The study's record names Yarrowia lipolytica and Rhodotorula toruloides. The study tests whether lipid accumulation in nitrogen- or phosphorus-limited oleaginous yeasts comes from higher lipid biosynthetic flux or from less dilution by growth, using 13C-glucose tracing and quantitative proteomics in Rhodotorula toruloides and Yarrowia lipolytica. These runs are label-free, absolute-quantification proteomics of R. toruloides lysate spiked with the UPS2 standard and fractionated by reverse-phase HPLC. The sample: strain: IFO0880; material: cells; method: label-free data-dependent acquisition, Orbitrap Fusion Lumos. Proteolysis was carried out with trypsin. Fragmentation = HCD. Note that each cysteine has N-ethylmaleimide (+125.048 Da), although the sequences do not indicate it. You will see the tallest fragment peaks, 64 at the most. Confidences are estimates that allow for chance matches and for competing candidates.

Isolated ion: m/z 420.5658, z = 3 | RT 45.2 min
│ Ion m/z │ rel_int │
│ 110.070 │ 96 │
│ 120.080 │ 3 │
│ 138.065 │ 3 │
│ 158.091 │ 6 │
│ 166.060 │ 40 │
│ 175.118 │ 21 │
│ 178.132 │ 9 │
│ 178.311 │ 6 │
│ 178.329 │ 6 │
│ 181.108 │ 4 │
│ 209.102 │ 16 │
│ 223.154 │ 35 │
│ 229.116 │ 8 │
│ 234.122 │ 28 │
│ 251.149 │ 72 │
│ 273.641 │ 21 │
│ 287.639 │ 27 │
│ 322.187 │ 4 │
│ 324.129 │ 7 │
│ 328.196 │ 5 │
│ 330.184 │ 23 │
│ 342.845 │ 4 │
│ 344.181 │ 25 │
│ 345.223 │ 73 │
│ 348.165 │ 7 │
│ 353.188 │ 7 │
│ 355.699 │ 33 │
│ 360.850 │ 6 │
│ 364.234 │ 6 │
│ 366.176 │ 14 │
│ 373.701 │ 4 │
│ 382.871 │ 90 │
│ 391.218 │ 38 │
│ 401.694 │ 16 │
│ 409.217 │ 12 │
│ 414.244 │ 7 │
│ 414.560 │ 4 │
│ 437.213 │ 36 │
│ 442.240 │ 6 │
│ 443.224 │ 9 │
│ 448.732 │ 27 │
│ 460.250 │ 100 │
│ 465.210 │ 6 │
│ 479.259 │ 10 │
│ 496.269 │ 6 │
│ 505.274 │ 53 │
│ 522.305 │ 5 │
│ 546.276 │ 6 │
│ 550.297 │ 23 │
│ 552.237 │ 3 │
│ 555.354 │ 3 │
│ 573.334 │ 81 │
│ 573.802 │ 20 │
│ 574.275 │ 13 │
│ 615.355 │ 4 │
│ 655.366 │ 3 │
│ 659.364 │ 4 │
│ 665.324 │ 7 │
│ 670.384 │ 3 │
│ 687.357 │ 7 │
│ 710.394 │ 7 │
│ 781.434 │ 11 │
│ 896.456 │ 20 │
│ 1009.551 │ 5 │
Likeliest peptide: IHIDAHLN[Deamidated]GIR
Estimated confidence: secure
Runners-up: none
Modified residues: deamidation on N8; Formula: C55H90N18O16; Calculated monoisotopic mass: 1258.6782 Da; Error: -2.1 ppm; Matched intensity: 78%; Bond coverage: 9 of 10; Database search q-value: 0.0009; Order not fixed by the main ion series: G9-I10
Fragment ions: 175.118 [y1], 345.223 [y3], 460.250 [y4], 573.334 [y5], 710.394 [y6], 355.699 [y6²⁺], 781.434 [y7], 391.218 [y7²⁺], 896.456 [y8], 448.732 [y8²⁺], 505.274 [y9²⁺], 573.802 [y10²⁺], 382.871 [y10³⁺], 251.149 [b2], 364.234 [b3], 479.259 [b4], 550.297 [b5], 687.357 [b6], 344.181 [b6²⁺], 158.091 [y1-NH3], 328.196 [y3-NH3], 442.240 [y4-H2O], 443.224 [y4-NH3], 496.269 [y9-H2O²⁺], 223.154 [a2], 522.305 [a5], 659.364 [a6], 414.560 [p-H2O³⁺], 181.108 [AH-CO internal], 209.102 [AH internal], 229.116 [ID internal], 322.187 [AHL internal], 324.129 [DAH internal], 366.176 [HID internal], 437.213 [HIDA internal], 110.070 [imm. H]